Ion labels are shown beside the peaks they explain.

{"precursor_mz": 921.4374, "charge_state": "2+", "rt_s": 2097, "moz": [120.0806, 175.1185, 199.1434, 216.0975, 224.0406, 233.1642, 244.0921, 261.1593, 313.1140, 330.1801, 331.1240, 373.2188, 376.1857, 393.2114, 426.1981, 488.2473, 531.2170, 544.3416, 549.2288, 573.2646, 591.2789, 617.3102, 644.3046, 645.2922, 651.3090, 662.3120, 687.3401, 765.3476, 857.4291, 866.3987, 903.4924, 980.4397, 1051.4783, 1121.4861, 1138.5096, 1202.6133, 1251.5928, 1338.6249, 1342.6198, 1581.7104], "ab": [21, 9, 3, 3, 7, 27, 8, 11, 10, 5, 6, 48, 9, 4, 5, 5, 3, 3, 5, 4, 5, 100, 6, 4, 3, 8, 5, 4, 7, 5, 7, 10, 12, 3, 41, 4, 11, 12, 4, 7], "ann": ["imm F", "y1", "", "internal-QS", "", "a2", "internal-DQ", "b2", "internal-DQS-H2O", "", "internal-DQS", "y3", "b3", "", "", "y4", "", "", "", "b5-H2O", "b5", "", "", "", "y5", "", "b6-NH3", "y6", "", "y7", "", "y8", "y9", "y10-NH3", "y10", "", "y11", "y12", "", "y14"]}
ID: FIDQSISANTNYDPTR [secure, 99%]
PTMs: none; Matched intensity: 62%; Observed mass: 1840.860 Da

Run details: Proteolysis was carried out with trypsin. The data come from Q Exactive HF.